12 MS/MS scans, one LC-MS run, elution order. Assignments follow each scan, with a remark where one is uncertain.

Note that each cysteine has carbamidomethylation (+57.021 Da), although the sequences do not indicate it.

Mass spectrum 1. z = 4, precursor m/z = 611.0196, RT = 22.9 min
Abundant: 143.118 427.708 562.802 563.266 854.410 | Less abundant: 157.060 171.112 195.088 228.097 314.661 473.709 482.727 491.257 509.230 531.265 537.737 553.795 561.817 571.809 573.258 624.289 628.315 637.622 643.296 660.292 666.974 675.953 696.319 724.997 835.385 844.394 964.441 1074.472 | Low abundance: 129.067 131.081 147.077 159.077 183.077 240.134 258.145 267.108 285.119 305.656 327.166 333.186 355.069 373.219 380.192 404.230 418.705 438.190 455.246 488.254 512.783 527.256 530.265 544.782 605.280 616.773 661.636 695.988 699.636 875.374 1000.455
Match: GLSSAGGGS(+79.97)PHREDAQPEHSASAR
Conf.: 0.95
Mods: phosphorylation on S9 | Theoretical neutral mass: 2440.0517 Da | Share of listed intensity explained: 51% | Species: Homo sapiens
Explained peaks: 129.067 internal-AG, 131.081 internal-SA-28, 143.118 a2, 159.077 internal-SA, 171.112 b2, 240.134 b3-18, 258.145 b3, 267.108 internal-EH, 305.656 y6-18^2, 314.661 y6^2, 327.166 b4-18, 333.186 y3, 418.705 y8-18^2, 427.708 y8^2, 482.727 y9-18^2, 491.257 y5, 527.256 y10^2, 563.266 y15^3, 628.315 y6, 675.953 y19^3, 699.636 y20^3, 835.385 y15-18^2, 844.394 y15^2, 854.410 y8

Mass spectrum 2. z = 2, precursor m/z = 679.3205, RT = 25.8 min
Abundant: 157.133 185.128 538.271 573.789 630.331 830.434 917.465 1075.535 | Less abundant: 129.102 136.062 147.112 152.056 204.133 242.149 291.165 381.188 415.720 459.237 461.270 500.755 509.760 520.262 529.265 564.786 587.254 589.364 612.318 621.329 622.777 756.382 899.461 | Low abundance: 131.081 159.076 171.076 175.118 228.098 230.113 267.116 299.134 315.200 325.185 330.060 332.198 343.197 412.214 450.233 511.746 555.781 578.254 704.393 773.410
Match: LAGTSGS(+79.97)DKGLSGK
Conf.: 0.99
Mods: phosphorylation on S7 | Theoretical neutral mass: 1356.6286 Da | Share of listed intensity explained: 75% | Species: Homo sapiens
Explained peaks: 129.102 y1-18, 131.081 internal-GT-28, 147.112 y1, 157.133 a2, 159.076 internal-GT, 185.128 b2, 204.133 y2, 230.113 internal-AGT, 242.149 b3, 291.165 y3, 315.200 a4, 325.185 b4-18, 343.197 b4, 412.214 b5-18, 415.720 y9-98^2, 459.237 y10-98^2, 461.270 y5, 509.760 y11-98^2, 538.271 y12-98^2, 573.789 y13-98^2, 578.254 y12-18^2, 587.254 y12^2, 589.364 y6, 622.777 y13^2, 630.331 precursor-98^2, 704.393 y7, 773.410 y8-98, 830.434 y9-98, 917.465 y10-98, 1075.535 y12-98

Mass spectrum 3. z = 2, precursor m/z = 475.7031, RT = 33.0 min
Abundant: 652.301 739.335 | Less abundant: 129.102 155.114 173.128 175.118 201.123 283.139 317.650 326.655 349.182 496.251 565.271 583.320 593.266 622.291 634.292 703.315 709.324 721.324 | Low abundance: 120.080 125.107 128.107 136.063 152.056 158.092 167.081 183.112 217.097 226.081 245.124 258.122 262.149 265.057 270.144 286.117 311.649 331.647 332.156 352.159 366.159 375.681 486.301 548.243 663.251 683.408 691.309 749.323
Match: LSSS(+79.97)FSSR
Conf.: 0.99
Mods: phosphorylation on S4 | Theoretical neutral mass: 949.3906 Da | Share of listed intensity explained: 57% | Species: Homo sapiens
Explained peaks: 120.080 imm F, 158.092 y1-17, 173.128 a2, 175.118 y1, 183.112 b2-18, 201.123 b2, 245.124 y2-17, 262.149 y2, 270.144 b3-18, 283.139 y5-98^2, 326.655 y6-98^2, 332.156 y3-17, 349.182 y3, 496.251 y4, 565.271 y5-98, 652.301 y6-98, 663.251 y5, 739.335 y7-98

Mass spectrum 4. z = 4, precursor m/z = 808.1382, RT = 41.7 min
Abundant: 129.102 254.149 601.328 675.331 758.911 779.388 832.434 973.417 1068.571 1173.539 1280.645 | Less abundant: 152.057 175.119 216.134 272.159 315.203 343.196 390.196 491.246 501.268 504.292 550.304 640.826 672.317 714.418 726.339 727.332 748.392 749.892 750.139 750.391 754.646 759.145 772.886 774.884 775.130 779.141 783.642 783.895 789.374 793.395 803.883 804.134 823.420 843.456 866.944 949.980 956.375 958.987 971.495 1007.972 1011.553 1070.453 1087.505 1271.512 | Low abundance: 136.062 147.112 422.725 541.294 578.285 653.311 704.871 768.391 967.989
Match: QGRPS(+79.97)PTSPVKPSS(+79.97)PASKPDGPAELPLTDR
Conf.: 0.45
Runners-up: QGRPSPTS(+79.97)PVKPSS(+79.97)PASKPDGPAELPLTDR [0.45]; QGRPSPT(+79.97)SPVKPSS(+79.97)PASKPDGPAELPLTDR [0.05]
Species: Homo sapiens
Explained peaks for the leading candidate: 175.119 y1, 216.134 internal-SK, 601.328 y5, 640.826 y12^2, 672.317 y19^3, 704.871 y13^2, 714.418 y6, 748.392 y14^2, 783.642 precursor-98^4, 783.895 y15^2, 793.395 b8-98, 803.883 precursor-17^4, 804.134 precursor-17^4 M+1, 823.420 y16-18^2, 832.434 y16^2, 843.456 y7, 866.944 y17-98^2, 958.987 y19-98^2, 1007.972 y19^2, 1011.553 y9, 1068.571 y10, 1070.453 b10-17, 1087.505 b10, 1280.645 y12

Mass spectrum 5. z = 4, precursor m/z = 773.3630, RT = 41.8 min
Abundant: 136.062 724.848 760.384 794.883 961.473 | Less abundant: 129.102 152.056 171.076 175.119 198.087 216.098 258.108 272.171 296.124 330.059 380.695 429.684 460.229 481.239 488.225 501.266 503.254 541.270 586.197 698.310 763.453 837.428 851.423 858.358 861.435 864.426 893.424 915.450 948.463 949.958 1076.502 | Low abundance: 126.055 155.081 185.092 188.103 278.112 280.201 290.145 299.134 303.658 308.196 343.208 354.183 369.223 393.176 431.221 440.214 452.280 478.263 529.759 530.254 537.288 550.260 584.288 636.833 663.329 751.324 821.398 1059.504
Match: QSPPLPGREEEPGLGDSGIQSTPGS(+79.97)GHAPR
Conf.: 0.90
Mods: phosphorylation on S25 | Theoretical neutral mass: 3089.4204 Da | Share of listed intensity explained: 51% | Species: Homo sapiens
Explained peaks: 155.081 internal-PG, 175.119 y1, 185.092 internal-SP, 188.103 a2, 198.087 b2-18, 216.098 b2, 272.171 y2, 296.124 b3-17, 303.658 y6-98^2, 308.196 internal-PPL, 343.208 y3, 380.695 y8-98^2, 393.176 b4-17, 429.684 y8^2, 431.221 y9-98^2, 440.214 internal-PGLGD, 537.288 y5, 663.329 y7-98, 698.310 internal-PGREEE, 724.848 y15-98^2, 760.384 y8-98, 821.398 b16-18^2, 858.358 y8, 861.435 y9-98, 893.424 b18-18^2, 948.463 y10-98, 949.958 b19-18^2

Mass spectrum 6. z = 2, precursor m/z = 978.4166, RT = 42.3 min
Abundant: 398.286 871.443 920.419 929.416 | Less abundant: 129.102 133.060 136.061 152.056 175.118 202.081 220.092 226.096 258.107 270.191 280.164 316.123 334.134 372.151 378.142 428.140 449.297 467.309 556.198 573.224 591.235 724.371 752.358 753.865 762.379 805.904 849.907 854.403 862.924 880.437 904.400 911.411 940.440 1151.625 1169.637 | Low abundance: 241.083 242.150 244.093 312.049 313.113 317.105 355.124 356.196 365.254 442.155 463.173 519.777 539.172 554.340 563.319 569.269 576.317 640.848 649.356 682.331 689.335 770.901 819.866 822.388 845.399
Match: RLKS(+79.97)STS(+79.97)FANIQENSN
Conf.: 0.35
Runners-up: RLKSS(+79.97)TS(+79.97)FANIQENSN [0.20]; RLKS(+79.97)ST(+79.97)SFANIQENSN [0.15]; RLKSST(+79.97)S(+79.97)FANIQENSN [0.10]
Species: Homo sapiens
Explained peaks for the leading candidate: 133.060 y1, 202.081 y2-18, 220.092 y2, 270.191 b2, 316.123 y3-18, 317.105 y3-17, 334.134 y3, 372.151 internal-QEN, 398.286 b3, 463.173 y4, 467.309 b4-98, 554.340 b5-98, 573.224 y5-18, 591.235 y5, 822.388 b7-98, 929.416 precursor-98^2

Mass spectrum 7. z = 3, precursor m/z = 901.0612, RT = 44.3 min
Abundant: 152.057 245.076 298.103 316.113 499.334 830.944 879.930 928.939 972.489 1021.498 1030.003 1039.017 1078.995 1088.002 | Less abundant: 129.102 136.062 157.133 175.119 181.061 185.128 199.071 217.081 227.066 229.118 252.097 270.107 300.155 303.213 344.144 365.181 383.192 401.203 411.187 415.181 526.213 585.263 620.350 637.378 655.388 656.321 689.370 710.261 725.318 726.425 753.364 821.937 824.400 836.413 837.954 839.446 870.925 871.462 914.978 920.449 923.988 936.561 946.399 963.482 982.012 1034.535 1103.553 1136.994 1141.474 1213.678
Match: EDALDDSVSSSSVHAS(+79.97)PLASS(+79.97)PVRK
Conf.: 0.90
Runners-up: EDALDDSVSSSSVHAS(+79.97)PLAS(+79.97)SPVRK [0.10]
Mods: phosphorylation on S16 and phosphorylation on S21 | Theoretical neutral mass: 2700.1681 Da | Share of listed intensity explained: 46%
Explained peaks for the leading candidate: 129.102 y1-18, 157.133 internal-AL-28, 185.128 internal-AL, 217.081 a2, 227.066 b2-18, 229.118 internal-LD, 245.076 b2, 298.103 b3-18, 300.155 internal-DAL, 303.213 y2, 316.113 b3, 344.144 internal-LDD, 411.187 b4-18, 415.181 internal-DALD, 499.334 y4, 526.213 b5-18, 655.388 y6-98, 726.425 y7-98, 753.364 y6, 824.400 y7, 836.413 y16-98^2, 879.930 y17-98^2, 920.449 y8-17, 936.561 y9-98, 1034.535 y9, 1088.002 y21-98^2, 1103.553 y10-98, 1136.994 y21^2

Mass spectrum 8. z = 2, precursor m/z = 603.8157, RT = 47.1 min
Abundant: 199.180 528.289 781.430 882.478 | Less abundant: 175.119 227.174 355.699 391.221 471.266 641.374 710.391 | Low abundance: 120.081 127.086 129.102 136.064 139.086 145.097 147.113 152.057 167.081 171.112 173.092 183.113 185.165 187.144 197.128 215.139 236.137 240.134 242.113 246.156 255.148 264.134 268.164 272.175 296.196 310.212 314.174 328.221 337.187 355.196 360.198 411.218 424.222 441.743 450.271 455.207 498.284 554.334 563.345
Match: LLTAS(+79.97)LGPQAR
Conf.: 0.99
Mods: phosphorylation on S5 | Theoretical neutral mass: 1205.6169 Da | Share of listed intensity explained: 78% | Species: Homo sapiens
Explained peaks: 145.097 internal-TA-28, 171.112 internal-LG, 173.092 internal-TA, 175.119 y1, 187.144 internal-LT-28, 197.128 internal-LT-18, 199.180 a2, 215.139 internal-LT, 227.174 b2, 246.156 y2, 268.164 internal-LGP, 310.212 b3-18, 328.221 b3, 355.699 y7-98^2, 391.221 y8-98^2, 441.743 y9-98^2, 471.266 y4, 498.284 y10-98^2, 528.289 y5, 641.374 y6, 710.391 y7-98, 781.430 y8-98, 882.478 y9-98

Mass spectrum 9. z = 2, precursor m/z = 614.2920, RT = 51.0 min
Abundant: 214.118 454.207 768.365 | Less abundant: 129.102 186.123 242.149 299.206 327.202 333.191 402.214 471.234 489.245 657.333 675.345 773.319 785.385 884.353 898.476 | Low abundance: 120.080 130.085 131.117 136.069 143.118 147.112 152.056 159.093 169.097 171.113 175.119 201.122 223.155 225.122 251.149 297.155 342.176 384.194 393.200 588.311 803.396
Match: GGVIQSVSS(+79.97)WK
Conf.: 0.80
Runners-up: GGVIQSVS(+79.97)SWK [0.20]
Species: Homo sapiens
Explained peaks for the leading candidate: 129.102 y1-18, 130.085 y1-17, 147.112 y1, 159.093 imm W, 186.123 a3, 214.118 b3, 242.149 internal-IQ, 299.206 a4, 327.202 b4, 333.191 y2, 402.214 y3-98, 489.245 y4-98, 588.311 y5-98, 675.345 y6-98, 773.319 y6, 803.396 y7-98, 884.353 y7-17

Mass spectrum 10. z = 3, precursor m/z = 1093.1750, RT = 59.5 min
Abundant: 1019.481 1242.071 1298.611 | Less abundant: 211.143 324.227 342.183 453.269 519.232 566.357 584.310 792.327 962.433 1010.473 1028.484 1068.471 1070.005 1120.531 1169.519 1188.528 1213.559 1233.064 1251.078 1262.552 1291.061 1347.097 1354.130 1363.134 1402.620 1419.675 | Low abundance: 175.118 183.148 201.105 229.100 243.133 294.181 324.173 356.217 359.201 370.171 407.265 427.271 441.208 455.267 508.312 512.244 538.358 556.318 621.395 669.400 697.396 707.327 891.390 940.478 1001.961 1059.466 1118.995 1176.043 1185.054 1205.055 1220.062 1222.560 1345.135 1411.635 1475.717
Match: MPLLELGGETTPPLSTERS(+79.97)PEAVGSECPSR
Conf.: 0.95
Mods: phosphorylation on S19 | Theoretical neutral mass: 3276.5044 Da | Share of listed intensity explained: 81% | Species: Homo sapiens
Explained peaks: 175.118 y1, 183.148 internal-PL-28, 201.105 a2, 211.143 internal-PL, 229.100 b2, 243.133 internal-LE, 324.173 b3-18, 324.227 internal-PLL, 342.183 b3, 356.217 internal-LLE, 359.201 y3, 427.271 a4, 453.269 internal-PLLE, 455.267 b4, 519.232 y4, 556.318 a5, 566.357 internal-PLLEL, 584.310 b5, 669.400 a6, 697.396 b6, 707.327 y13-98^2, 792.327 y7, 891.390 y8, 940.478 b9, 962.433 y9, 1019.481 y19-98^2, 1059.466 y19-18^2, 1068.471 y19^2, 1070.005 y20-98^2, 1118.995 y20^2, 1120.531 y21-98^2, 1169.519 y21^2, 1185.054 b22-18^2, 1188.528 y11, 1213.559 y23-98^2, 1242.071 y24-98^2, 1262.552 y23^2, 1291.061 y24^2, 1298.611 y25-98^2, 1363.134 y26-98^2, 1419.675 y27-98^2

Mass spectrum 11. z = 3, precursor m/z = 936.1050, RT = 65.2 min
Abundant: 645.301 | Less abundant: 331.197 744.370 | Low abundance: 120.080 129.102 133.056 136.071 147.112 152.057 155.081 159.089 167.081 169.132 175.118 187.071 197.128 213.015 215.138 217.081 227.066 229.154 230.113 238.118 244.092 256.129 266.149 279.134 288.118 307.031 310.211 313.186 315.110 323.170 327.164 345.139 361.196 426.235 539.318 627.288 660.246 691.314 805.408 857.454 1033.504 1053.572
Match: ADTQDEWTPGTAVLTS(+79.97)PVLVPGCPSK
Conf.: 0.65
Runners-up: ADTQDEWTPGTAVLT(+79.97)SPVLVPGCPSK [0.10]; ADTQDEWT(+79.97)PGTAVLTSPVLVPGCPSK [0.10]
Species: Homo sapiens
Explained peaks for the leading candidate: 129.102 y1-18, 147.112 y1, 155.081 internal-PG, 159.089 imm W, 169.132 internal-PV-28, 187.071 b2, 197.128 internal-PV, 215.138 internal-LT, 217.081 internal-DT, 230.113 internal-TQ, 238.118 internal-TPG-18, 244.092 internal-QD, 256.129 internal-TPG, 288.118 b3, 310.211 internal-PVL, 313.186 y3-18, 315.110 internal-PGC, 327.164 internal-PGTA, 331.197 y3, 345.139 internal-DTQ, 426.235 internal-PGTAV, 539.318 internal-PGTAVL, 627.288 y6-18, 645.301 y6, 660.246 b6, 744.370 y7, 857.454 y8, 1053.572 y10

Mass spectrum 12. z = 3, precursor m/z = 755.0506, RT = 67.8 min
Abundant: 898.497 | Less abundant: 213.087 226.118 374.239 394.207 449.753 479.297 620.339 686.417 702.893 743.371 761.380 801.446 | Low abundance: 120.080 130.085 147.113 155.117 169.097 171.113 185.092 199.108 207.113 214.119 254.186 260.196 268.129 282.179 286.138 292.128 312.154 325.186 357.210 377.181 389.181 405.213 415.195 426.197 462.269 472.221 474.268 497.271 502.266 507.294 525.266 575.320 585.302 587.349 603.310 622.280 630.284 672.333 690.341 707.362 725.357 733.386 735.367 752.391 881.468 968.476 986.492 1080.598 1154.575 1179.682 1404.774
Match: TPSFGISAPQVS(+79.97)IPDVNVNLK
Conf.: 0.99
Mods: phosphorylation on S12 | Theoretical neutral mass: 2262.1297 Da | Share of listed intensity explained: 78% | Species: Homo sapiens
Explained peaks: 120.080 imm F, 130.085 y1-17, 147.113 y1, 169.097 internal-AP, 171.113 a2, 185.092 internal-PS, 199.108 b2, 213.087 internal-PD, 214.119 internal-VN, 226.118 internal-PQ, 260.196 y2, 268.129 b3-18, 286.138 b3, 292.128 internal-SFG, 312.154 internal-PDV, 325.186 internal-PQV, 357.210 y3-17, 374.239 y3, 389.181 internal-PSFG, 405.213 internal-SFGI, 415.195 b4-18, 426.197 internal-PDVN, 449.753 y8^2, 472.221 b5-18, 502.266 internal-PSFGI, 525.266 internal-PDVNV, 575.320 a6, 585.302 b6-18, 587.349 y5, 603.310 b6, 672.333 b7-18, 686.417 y6, 690.341 b7, 702.893 y13-98^2, 733.386 a8, 743.371 b8-18, 761.380 b8, 801.446 y7, 881.468 y8-17, 898.497 y8, 968.476 b10-18, 986.492 b10, 1080.598 y10-98, 1154.575 b12-98, 1404.774 y13-98

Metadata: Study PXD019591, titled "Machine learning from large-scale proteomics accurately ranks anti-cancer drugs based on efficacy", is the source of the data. Organism: Homo sapiens. Recorded for this sample: material: cancer cell line. Proteins were subjected to digestion with trypsin. Spectra from Q Exactive Plus.